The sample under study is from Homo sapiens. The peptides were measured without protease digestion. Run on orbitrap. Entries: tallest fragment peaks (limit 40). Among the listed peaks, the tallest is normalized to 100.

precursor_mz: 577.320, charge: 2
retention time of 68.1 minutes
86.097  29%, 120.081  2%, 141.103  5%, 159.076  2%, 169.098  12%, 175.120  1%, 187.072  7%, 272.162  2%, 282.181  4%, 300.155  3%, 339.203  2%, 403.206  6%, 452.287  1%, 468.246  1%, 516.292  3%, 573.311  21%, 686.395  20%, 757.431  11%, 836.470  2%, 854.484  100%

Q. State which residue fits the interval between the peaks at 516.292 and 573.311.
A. Taking the difference yields 57.019, in agreement with glycine (G), residue mass 57.021.

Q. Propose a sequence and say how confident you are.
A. {"DAIPALGLGNGR": "99%"}

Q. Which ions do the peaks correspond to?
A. 854.484 y9 | 86.097 immonium L/I | 573.311 y6 | 686.395 y7 | 169.098 internal PA | 757.431 y8 | 187.072 b2 | 403.206 y4 | 141.103 internal PA-CO | 282.181 internal AIP | 516.292 y5 | 300.155 b3 | 159.076 a2 | 272.162 a3 | 339.203 internal PALG | 452.287 internal PALGL | 175.120 y1 | 468.246 b5

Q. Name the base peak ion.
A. The m/z 854.484 peak is y9, meaning the last 9 residues (PALGLGNGR), charge 1+.

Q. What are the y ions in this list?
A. y1, y4, y5, y6, y7, y8 and y9.

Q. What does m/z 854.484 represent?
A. The ion observed at m/z 854.484 is y9. It represents the last 9 residues (PALGLGNGR), charge 1+.

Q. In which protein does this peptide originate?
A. N-acetylglucosamine-6-phosphate deacetylase (AMDHD2, Q9Y303), residues 294 to 305.